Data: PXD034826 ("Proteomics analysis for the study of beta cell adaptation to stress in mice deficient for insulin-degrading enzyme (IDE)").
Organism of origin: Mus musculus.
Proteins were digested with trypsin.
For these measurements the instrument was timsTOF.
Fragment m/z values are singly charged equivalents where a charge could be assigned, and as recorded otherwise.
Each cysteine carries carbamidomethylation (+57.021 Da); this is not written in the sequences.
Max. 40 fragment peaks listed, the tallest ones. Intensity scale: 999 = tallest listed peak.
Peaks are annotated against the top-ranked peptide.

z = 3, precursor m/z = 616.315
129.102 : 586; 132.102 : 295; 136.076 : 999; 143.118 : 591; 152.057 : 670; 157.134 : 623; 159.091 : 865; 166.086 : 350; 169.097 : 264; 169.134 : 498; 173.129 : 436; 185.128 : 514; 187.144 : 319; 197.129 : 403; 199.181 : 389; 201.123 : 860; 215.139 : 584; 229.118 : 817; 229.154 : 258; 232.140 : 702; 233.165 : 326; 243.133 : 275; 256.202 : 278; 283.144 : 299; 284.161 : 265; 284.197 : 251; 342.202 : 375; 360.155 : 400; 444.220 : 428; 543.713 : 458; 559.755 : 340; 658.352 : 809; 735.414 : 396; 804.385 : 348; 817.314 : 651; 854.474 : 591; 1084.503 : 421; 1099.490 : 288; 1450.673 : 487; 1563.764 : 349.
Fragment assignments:
658.352 → y6+
232.140 → y2+
157.134 → a2+
854.474 → y8+
185.128 → b2+
444.220 → y4+
Top hit: AIFASGSPFDPVTLPDGR
Match confidence: probable
Chemical formula: C84H127N21O26
Monoisotopic mass: 1845.9261 Da
Bonds covered: 5 of 17
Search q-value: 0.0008
Precursor neutral mass: 1845.923 Da
Order not shown by the fragments: A1-I2, F3-D10, P11-V12, T13-L14, P15-D16, G17-R18